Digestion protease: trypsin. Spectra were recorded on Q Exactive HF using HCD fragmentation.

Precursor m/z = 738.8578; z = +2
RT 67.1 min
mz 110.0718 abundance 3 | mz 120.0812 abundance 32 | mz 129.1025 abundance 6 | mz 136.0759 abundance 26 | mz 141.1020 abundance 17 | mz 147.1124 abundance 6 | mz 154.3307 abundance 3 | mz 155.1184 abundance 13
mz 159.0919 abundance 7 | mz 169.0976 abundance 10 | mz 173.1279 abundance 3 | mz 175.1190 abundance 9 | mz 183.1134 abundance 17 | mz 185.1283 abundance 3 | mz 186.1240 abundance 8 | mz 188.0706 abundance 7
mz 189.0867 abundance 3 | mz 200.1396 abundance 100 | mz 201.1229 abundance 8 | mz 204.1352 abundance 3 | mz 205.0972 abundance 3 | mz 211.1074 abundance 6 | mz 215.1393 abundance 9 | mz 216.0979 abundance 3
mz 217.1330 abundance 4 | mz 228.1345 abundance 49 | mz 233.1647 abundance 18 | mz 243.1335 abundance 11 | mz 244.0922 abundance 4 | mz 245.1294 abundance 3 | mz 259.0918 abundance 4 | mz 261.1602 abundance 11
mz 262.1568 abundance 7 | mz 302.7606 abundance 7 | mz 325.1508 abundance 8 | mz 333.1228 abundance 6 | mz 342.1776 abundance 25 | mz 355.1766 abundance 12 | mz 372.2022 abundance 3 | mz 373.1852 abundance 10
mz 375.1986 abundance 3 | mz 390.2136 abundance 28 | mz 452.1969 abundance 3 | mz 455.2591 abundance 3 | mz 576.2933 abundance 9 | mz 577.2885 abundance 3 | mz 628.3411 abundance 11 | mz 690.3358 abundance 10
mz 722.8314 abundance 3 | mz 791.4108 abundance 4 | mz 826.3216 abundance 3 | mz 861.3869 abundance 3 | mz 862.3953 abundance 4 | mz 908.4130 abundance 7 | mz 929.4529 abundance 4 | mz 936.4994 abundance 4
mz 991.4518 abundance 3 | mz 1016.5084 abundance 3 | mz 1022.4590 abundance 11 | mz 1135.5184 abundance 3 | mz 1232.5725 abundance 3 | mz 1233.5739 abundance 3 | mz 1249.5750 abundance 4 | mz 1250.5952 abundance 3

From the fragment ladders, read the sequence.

A neutral mass of 1475.701 Da follows from the precursor at m/z 738.8578 with charge 2+.

With water plus a proton (19.018) as the starting point, the y ladder from the C-terminus reads:
y1 205.0972: +186.0794 = W
y2 390.2136: +185.1164 = K(+57.02)
y3 576.2933: +186.0797 = W
y4 690.3358: +114.0425 = N
y6 908.4130: +218.0772 = possibly A + M(+15.99), or M + S (order not shown)
y7 1022.4590: +114.0460 = N
y9 1249.5750: +227.1160 = possibly L/I + N, or Q + V (order not shown)
From the last y ion to the intact peptide (MH+): 227.13 = possibly A + R, or L/I + N, or Q + V (order not shown)

b ions: N-terminus first, starting mass one proton (1.007):
b2 228.1345: +227.1272 = possibly A + R, or L/I + N, or Q + V (order not shown)
b3 342.1776: +114.0431 = N
b4 455.2591: +113.0815 = L/I

Putting the steps together: (227.1272 Da)NLN(218.0772 Da)NWK(+57.02)W. This is not a full sequence. L = Leu or Ile.

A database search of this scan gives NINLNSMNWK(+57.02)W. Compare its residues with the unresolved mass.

227.1272 = NI (calculated 227.127)
218.0772 = SM (calculated 218.073)
The peptide's calculated mass is 1475.698 Da.

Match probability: 90%
Ion assignments: 205.10 y1+, 390.21 y2+, 576.29 y3+, 690.34 y4+, 908.41 y6+, 1022.46 y7+, 1249.58 y9+, 228.13 b2+, 342.18 b3+, 455.26 b4+, 372.20 y2-H2O+, 373.19 y2-NH3+, 211.11 b2-NH3+, 325.15 b3-NH3+, 200.14 a2+, 333.12 internal NSM, 159.09 W immonium